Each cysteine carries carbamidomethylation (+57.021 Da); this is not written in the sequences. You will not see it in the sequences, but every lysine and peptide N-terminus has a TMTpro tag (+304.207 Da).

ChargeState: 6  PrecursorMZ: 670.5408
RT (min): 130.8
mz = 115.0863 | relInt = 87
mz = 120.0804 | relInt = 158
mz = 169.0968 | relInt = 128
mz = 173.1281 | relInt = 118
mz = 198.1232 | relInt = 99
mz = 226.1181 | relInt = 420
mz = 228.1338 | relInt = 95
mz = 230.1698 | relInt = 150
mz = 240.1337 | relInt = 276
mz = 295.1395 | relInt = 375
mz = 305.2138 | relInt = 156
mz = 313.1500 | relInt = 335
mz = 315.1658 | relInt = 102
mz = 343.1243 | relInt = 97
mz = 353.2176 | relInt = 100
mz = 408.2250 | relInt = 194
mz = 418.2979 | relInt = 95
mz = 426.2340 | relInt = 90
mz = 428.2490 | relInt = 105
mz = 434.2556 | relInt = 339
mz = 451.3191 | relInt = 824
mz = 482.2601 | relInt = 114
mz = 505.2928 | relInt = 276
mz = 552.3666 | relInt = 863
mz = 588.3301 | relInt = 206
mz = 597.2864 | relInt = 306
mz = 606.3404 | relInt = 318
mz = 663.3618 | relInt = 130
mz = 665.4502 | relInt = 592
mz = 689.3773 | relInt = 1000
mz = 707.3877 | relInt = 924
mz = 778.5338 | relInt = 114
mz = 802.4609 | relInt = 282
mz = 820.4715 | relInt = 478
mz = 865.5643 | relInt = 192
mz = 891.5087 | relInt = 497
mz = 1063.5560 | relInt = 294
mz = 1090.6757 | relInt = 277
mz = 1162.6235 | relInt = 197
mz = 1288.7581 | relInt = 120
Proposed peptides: {"EATTLAN(deam)GVLASLNLPAAIEDVSGDTVPQSILTK": "85%"}
PTMs: deamidation on N7
Chemical formula: C164[13C]14H299N39[15N]4O60
Calculated mass: 4017.2019 Da
Precursor error: -0.2 ppm
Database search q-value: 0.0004
Protein match: Programmed cell death 6-interacting protein (Pdcd6ip, Q9WU78)
Species: Mus musculus
Observed mass: 4017.201 Da
Stretches of unproven order: N7-G8, L10-V27, P28-Q29
Ion assignments: 169.0968: internal PA, 198.1232: internal PQ-28, 226.1181: internal PQ, 228.1338: internal LN, 240.1337: internal PAA, 295.1395: internal PQS-18, 305.2138: cleaved tag, 313.1500: internal PQS, 315.1658: internal SLN, 353.2176: internal LPAA, 426.2340: internal TVPQ, 428.2490: internal SLNL, 434.2556: b1, 451.3191: y1, 482.2601: internal PAAIE, 505.2928: b2, 552.3666: y2, 588.3301: b3-18, 597.2864: internal PAAIED, 606.3404: b3, 665.4502: y3, 689.3773: b4-18, 707.3877: b4, 778.5338: y4, 802.4609: b5-18, 820.4715: b5, 865.5643: y5, 891.5087: b6, 1063.5560: b8, 1090.6757: y7, 1162.6235: b9

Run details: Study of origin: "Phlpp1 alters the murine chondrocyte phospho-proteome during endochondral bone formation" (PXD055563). Sample: Mus musculus. Experimental condition: material: chondrocytes; extract: total protein (unenriched); fraction: 04. The proteins were cleaved with trypsin. Acquisition was done on Orbitrap Fusion Lumos.